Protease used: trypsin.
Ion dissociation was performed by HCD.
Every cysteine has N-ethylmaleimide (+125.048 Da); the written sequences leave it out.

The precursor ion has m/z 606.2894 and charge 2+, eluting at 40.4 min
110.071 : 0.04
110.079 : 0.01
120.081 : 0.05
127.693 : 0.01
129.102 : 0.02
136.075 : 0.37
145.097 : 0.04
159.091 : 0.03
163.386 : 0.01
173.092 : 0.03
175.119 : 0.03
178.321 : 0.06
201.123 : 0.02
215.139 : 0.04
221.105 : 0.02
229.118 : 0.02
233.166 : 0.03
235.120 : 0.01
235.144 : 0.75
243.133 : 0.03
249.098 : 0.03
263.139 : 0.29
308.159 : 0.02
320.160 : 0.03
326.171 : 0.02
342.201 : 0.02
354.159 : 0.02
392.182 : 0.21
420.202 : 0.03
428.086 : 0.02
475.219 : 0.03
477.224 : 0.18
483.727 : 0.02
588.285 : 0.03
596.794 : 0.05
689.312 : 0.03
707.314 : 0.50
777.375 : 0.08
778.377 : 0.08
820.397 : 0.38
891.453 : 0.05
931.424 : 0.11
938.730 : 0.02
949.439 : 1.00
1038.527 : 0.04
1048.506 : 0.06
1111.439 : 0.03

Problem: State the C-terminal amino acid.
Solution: Residue: arginine (R).

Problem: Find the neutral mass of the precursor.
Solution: M = (m/z − 1.00728) × 2 = 1210.564 Da.

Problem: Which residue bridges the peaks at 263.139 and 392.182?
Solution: Delta = 129.043; match: glutamate (E) (residue mass 129.043).

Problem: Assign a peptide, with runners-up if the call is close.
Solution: {"YVELTEGGGMR": 0.99}

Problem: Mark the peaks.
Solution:
- 136.075: imm. Y
- 175.119: y(1)
- 201.123: int. VE-CO
- 215.139: int. LT
- 229.118: int. VE
- 235.144: a(2)
- 243.133: int. EL
- 263.139: b(2)
- 342.201: int. VEL
- 354.159: y(7)^2
- 392.182: b(3)
- 420.202: y(4)
- 475.219: y(9)^2
- 477.224: y(5)
- 707.314: y(7)
- 820.397: y(8)
- 931.424: y(9)-H2O
- 949.439: y(9)
- 1048.506: y(10)

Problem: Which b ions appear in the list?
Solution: b2 and b3.

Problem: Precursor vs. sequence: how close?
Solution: We calculate m/z 606.2899, so the error is -0.8 ppm.